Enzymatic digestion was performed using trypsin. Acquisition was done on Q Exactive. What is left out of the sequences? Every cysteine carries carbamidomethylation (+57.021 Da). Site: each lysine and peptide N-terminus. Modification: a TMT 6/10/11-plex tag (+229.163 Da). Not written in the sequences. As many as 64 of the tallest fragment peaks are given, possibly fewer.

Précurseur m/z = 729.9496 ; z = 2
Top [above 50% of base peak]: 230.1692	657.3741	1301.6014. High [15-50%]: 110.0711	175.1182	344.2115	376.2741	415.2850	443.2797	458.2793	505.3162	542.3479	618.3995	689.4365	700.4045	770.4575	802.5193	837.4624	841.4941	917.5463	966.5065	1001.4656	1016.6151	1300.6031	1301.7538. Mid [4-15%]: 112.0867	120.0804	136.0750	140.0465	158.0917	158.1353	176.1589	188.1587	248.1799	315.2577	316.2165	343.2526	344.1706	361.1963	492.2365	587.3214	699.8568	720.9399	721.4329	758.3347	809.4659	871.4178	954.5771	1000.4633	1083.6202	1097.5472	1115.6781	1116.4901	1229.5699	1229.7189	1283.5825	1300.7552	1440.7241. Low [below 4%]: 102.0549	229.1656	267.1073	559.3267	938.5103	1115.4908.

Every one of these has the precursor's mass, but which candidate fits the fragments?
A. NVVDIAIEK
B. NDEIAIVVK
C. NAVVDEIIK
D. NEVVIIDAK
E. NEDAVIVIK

Candidate A.

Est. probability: 0.99
Fragment matches: 102.0549 [imm. E], 230.1692 [whole tag], 316.2165 [a1], 344.2115 [b1], 376.2741 [y1], 415.2850 [a2], 443.2797 [b2], 505.3162 [y2], 542.3479 [b3], 618.3995 [y3], 657.3741 [b4], 689.4365 [y4], 720.9399 [precursor-H2O 2+], 721.4329 [precursor-NH3 2+], 770.4575 [b5], 802.5193 [y5], 841.4941 [b6], 917.5463 [y6], 954.5771 [b7], 1016.6151 [y7], 1083.6202 [b8], 1115.6781 [y8]